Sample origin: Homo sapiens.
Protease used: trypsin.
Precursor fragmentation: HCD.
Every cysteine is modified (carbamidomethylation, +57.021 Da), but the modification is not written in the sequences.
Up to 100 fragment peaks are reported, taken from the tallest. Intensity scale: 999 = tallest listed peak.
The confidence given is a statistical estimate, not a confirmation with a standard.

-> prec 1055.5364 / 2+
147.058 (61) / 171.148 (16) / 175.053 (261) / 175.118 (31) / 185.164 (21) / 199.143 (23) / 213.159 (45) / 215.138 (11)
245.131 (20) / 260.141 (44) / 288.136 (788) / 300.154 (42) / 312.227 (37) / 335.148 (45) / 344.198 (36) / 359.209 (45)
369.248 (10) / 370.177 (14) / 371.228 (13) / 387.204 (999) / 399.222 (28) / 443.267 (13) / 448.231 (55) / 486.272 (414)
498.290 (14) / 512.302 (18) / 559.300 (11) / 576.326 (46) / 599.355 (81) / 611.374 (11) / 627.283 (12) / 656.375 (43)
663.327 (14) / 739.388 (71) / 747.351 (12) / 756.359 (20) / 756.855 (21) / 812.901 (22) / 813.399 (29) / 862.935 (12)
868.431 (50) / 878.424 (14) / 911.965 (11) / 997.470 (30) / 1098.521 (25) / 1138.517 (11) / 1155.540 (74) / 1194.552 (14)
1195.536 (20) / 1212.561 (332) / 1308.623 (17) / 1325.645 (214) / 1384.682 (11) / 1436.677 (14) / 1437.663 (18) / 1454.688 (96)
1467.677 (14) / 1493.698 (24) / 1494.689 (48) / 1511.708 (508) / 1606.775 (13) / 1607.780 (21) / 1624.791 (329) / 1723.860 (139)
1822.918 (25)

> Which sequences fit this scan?
[Carbamyl]-MIVVLGEIGGTEEYKICR
Confidence: very strong
Other candidates: none close

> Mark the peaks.
a1+ = 147.06, int VV-CO = 171.15, b1+ = 175.05, y1+ = 175.12, int IV-CO = 185.16, int VV = 199.14, int IV = 213.16, a2+ = 260.14, b2+ = 288.14, int LGE = 300.15, int IVV = 312.23, y2+ = 335.15, a3+ = 359.21, int VVLG = 369.25, b3+ = 387.20, int VLGE = 399.22, y3+ = 448.23, b4+ = 486.27, y4-NH3+ = 559.30, y4+ = 576.33, b5+ = 599.36, b6+ = 656.38, y11++ = 663.33, y5+ = 739.39, y13-H2O++ = 747.35, y13++ = 756.36, y13++ isotope = 756.86, y14++ = 812.90, y14++ isotope = 813.40, y6+ = 868.43, y16++ = 911.97, y7+ = 997.47, y8+ = 1098.52, y9-NH3+ = 1138.52, y9+ = 1155.54, y10-H2O+ = 1194.55, y10-NH3+ = 1195.54, y10+ = 1212.56, y11-NH3+ = 1308.62, y11+ = 1325.65, y12-H2O+ = 1436.68, y12-NH3+ = 1437.66, y12+ = 1454.69, y13-H2O+ = 1493.70, y13-NH3+ = 1494.69, y13+ = 1511.71, y14-H2O+ = 1606.78, y14-H2O+ isotope = 1607.78, y14+ = 1624.79, y15+ = 1723.86, y16+ = 1822.92

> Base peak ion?
m/z 387.204 represents b3+, namely the first 3 residues (MIV), charge 1+.

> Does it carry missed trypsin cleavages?
1 altogether: after K15.

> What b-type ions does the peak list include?
b1, b2, b3, b4, b5 and b6.